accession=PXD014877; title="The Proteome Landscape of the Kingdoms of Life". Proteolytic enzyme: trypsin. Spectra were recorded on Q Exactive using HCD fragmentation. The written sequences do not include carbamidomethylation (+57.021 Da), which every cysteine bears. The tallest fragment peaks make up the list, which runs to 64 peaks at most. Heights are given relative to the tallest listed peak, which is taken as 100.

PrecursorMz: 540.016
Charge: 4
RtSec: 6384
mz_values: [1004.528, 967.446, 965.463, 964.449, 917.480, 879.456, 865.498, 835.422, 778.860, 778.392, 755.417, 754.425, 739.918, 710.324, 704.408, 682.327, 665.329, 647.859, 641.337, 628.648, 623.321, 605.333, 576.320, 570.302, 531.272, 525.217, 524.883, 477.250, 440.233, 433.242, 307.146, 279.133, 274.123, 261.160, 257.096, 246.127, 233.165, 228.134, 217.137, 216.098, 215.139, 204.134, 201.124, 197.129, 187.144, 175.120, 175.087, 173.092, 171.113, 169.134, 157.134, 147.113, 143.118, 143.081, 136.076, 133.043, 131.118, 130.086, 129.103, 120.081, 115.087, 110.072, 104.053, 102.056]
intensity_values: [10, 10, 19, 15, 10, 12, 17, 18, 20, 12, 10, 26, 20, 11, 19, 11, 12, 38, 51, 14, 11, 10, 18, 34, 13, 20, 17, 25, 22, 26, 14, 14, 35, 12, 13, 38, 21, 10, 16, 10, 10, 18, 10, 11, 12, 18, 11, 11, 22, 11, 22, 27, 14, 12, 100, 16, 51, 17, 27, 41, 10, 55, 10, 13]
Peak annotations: Imm-Y = 136.076, Imm-H = 110.072, y6 = 641.337, a2 = 246.127, b2 = 274.123, y5 = 570.302, y1-H2O = 129.103, y1 = 147.113, y4 = 433.242, y7 = 754.425, y14++ = 778.860, y2 = 204.134, b7-NH3 = 835.422, y1-NH3 = 130.086, Imm-C(cam) = 133.043, y17+++ = 628.648, y10++ = 531.272, Imm-E = 102.056, int LT-CO = 187.144, y6-H2O = 623.321, int LT-H2O = 197.129, y13++ = 710.324, int LT = 215.139, y8 = 917.480, y9 = 1004.528
Putative peptide: LCLTLHNN(deam)EGSYLAHTQGK
ID confidence: 0.50
Alternatives: LCLTLHN(deam)NEGSYLAHTQGK (0.50)
Observed mass: 2156.035 Da